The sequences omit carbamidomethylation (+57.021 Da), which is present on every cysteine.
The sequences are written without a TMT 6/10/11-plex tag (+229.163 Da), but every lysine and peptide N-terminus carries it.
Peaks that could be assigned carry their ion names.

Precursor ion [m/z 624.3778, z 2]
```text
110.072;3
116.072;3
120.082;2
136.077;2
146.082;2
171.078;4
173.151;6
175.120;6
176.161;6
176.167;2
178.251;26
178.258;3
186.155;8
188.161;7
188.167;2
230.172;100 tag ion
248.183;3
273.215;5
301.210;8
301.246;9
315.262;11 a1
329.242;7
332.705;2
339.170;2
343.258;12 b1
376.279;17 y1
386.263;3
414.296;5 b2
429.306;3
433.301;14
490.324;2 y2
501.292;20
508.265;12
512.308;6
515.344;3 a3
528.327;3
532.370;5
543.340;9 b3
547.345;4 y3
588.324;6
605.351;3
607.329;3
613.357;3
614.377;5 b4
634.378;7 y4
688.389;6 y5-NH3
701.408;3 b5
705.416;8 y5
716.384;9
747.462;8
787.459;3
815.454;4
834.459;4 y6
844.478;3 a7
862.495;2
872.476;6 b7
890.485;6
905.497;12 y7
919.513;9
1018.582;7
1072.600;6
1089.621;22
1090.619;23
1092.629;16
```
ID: IAEASGNK
Chance of being right: 0.99
Mass error: +9.9 ppm | Explained intensity: 41% | Cleavages seen: 7 of 7 | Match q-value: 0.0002 | Species: Desulfitobacterium hafniense | Precursor neutral mass: 1246.741 Da

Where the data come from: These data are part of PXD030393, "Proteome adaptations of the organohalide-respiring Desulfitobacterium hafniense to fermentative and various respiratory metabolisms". This one is from Desulfitobacterium hafniense DCB-2. Proteolysis: trypsin. Note that the data were acquired on Orbitrap Fusion Lumos with HCD fragmentation.